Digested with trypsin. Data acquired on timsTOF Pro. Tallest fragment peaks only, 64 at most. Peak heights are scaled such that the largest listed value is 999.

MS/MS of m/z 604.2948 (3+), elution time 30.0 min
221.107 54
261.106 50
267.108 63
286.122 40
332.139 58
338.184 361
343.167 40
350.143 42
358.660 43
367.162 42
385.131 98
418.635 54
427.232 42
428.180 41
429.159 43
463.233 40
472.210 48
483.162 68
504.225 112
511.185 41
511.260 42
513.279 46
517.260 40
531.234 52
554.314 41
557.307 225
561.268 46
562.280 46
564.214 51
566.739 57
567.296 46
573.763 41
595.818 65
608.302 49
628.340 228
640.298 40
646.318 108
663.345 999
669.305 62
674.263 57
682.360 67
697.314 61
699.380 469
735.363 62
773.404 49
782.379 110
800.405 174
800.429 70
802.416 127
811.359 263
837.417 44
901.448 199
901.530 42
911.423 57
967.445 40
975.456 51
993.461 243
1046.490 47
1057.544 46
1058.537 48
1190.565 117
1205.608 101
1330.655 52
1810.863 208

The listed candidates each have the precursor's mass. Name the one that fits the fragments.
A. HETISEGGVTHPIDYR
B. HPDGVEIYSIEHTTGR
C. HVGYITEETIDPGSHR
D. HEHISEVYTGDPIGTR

A, namely HETISEGGVTHPIDYR. In terms of matched b and y ions, the counts are 10 for A, 3 for B, 2 for C and 4 for D.

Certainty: 99%
Fragment ions: y5 at 663.345, y2 at 338.184, b8 at 811.359, b10-H2O at 993.461, parent at 1810.863, y7 at 901.448, y6 at 800.405, y5-NH3 at 646.318, b2 at 267.108, b6 at 697.314, y12 at 1330.655, y9 at 1057.544, y15++ at 837.417, b3-H2O at 350.143, b4-H2O at 463.233